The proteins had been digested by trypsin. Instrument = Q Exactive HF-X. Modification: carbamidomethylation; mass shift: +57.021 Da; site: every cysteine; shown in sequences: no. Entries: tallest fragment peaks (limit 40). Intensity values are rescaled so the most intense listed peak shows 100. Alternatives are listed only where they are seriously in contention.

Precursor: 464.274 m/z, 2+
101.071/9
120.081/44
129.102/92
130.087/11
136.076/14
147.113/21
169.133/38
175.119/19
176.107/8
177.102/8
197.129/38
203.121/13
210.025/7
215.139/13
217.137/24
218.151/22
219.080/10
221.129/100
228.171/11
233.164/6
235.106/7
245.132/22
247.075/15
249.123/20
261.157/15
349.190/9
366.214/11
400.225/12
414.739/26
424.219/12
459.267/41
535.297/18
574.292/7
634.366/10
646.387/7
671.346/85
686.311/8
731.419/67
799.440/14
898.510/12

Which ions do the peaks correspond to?
m/z 175.119: y1
m/z 535.297: y5
m/z 634.366: y6
m/z 731.419: y7
m/z 366.214: y7²⁺
m/z 414.739: y8²⁺
m/z 197.129: b2
m/z 169.133: a2
m/z 120.081: Imm-F

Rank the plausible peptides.
1. VPPVFAAAR 0.99
Likely interfering peptide: TFIMVKPDGVQR (3+, m/z 464.26): b2 249.123, y4 459.267, y5 574.292, y6 671.346, y7 799.440, y8 898.510